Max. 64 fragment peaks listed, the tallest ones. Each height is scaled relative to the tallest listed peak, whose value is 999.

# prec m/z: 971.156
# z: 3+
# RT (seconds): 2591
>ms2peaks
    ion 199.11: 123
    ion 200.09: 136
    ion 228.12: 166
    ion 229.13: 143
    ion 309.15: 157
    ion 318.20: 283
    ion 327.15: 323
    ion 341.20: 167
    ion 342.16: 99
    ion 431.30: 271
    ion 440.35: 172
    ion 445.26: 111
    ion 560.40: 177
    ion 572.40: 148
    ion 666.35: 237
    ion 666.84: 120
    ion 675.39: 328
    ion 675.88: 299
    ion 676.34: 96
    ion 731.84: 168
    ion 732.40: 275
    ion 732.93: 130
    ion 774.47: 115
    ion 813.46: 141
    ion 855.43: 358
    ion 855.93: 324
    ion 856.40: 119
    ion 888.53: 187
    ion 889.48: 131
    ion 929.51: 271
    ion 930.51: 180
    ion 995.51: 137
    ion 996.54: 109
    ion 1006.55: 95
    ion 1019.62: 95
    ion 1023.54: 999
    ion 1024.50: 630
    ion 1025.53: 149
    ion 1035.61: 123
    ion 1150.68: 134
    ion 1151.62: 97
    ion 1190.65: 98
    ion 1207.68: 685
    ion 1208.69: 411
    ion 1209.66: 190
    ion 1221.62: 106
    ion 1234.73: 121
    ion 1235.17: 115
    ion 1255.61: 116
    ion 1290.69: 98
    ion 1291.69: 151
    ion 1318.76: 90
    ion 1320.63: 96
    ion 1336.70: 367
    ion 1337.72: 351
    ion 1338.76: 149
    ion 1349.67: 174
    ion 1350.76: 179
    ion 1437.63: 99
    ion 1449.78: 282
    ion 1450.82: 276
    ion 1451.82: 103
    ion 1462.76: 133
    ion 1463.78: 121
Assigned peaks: 318.20 is y3 +GNK | 431.30 is y4 +I | 560.40 is y5 +E | 774.47 is y7 +TL | 888.53 is y8 +N | 1035.61 is y9 +F | 1150.68 is y10 +D | 1207.68 is y11 +G | 1336.70 is y12 +E | 1449.78 is y13 +L | 445.26 is b4 | 813.46 is b7 +PDR | 1023.54 is b9 +PI | 1221.62 is b11 +PT | 1349.67 is b12 +Q | 675.39 is b12 2+ | 1462.76 is b13 +I | 731.84 is b13 2+ | 1190.65 is y11-NH3 | 199.11 is b2-H2O | 1006.55 is b9-NH3 | 995.51 is a9 | 889.48 is y8 iso1 | 1024.50 is b9 iso1 | 1151.62 is y10 iso1 | 1208.69 is y11 iso1 | 1337.72 is y12 iso1 | 1350.76 is b12 iso1 | 1450.82 is y13 iso1 | 1463.78 is b13 iso1
Ranking:
* SENNPDRPIPTQILEGDFNTLEIGNK (very high, 99%)
Modified residues: none
Share of listed intensity explained: 57%
Bonds covered: 15 of 25
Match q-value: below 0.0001
Protein match: Beta-lactamase domain protein (Nmar_1358, A9A2L5)
Residues: 313-338
Organism: Nitrosopumilus maritimus
Precursor neutral mass: 2910.446 Da
Order not fixed by the main ion series: S1-N4, P5-R7, P8-I9, P10-T11, T20-L21, G24-K26

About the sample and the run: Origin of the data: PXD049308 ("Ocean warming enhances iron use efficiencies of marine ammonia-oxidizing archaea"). Biological source: Nitrosopumilus maritimus SCM1. Sample conditions: strain: SCM1; material: whole cells; medium: trace metal clean medium with 1 mM ammonia. Protease used: trypsin. Instrument: Orbitrap Fusion. Fragment tolerance: 0.5 m/z.